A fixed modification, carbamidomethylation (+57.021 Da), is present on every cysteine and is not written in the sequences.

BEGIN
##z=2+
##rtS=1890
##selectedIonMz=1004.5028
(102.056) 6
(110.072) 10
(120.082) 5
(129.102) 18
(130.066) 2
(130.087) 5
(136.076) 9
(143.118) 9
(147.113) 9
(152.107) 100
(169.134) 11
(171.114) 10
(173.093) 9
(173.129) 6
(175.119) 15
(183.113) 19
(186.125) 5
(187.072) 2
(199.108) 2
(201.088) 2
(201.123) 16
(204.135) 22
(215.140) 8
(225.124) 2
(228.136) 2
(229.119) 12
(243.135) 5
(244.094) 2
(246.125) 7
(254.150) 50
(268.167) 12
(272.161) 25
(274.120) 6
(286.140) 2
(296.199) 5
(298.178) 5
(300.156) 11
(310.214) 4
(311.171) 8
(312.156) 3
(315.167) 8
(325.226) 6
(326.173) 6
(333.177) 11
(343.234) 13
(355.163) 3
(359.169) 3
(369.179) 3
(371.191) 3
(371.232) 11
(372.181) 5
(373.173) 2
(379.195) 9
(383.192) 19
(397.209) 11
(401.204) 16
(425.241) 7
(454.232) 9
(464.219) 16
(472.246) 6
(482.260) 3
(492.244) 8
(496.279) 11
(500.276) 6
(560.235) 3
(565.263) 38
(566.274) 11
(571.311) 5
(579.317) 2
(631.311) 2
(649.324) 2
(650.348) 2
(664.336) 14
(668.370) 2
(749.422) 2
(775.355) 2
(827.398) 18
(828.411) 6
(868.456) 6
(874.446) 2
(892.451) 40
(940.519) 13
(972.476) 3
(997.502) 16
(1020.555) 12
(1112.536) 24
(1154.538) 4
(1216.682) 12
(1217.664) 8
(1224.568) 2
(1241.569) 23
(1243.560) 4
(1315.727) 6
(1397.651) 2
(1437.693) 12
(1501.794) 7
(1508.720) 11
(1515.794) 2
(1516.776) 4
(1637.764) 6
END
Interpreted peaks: y1 at 147.113, y2 at 204.135, y3 at 333.177, y4 at 464.219, y5 at 565.263, y6 at 664.336, y7 at 827.398, y9 at 997.502, y10 at 1112.536, y11 at 1241.569, y12 at 1437.693, y13 at 1508.720, y14 at 1637.764, b2 at 201.123, b3 at 272.161, b4 at 371.232, b5 at 500.276, b6 at 571.311, y1-H2O at 129.102, y1-NH3 at 130.087, y2-H2O at 186.125, y3-H2O at 315.167, y11-NH3 at 1224.568, b2-H2O at 183.113, b3-H2O at 254.150, b5-H2O at 482.260, b7-H2O at 749.422, a2 at 173.129, a4 at 343.234, internal-DGI at 286.140, internal-AVE at 300.156, internal-AVEA at 371.191, internal-EAK(+68.03)-H2O at 379.195, internal-EAK(+68.03) at 397.209, internal-TAVE at 401.204, internal-VEAK(+68.03) at 496.279, immonium E at 102.056, immonium Y at 136.076
Rank 1: VTAVEAK(+68.03)EDGIYVTMEGK
Assignment confidence: 99%
Modifications: crotonylation on K7; Chemical formula: C88H142N20O31S; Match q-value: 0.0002; Order not fixed by the main ion series: V1-T2, G10-I11

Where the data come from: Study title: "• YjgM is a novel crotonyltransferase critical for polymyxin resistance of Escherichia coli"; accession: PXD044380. Sample origin: Escherichia coli. The sample: material: whole-cell protein; genotype: wild type; extract: crotonyl-lysine peptide enrichment. Digestion: trypsin. Fragmentation: HCD; instrument: Q Exactive.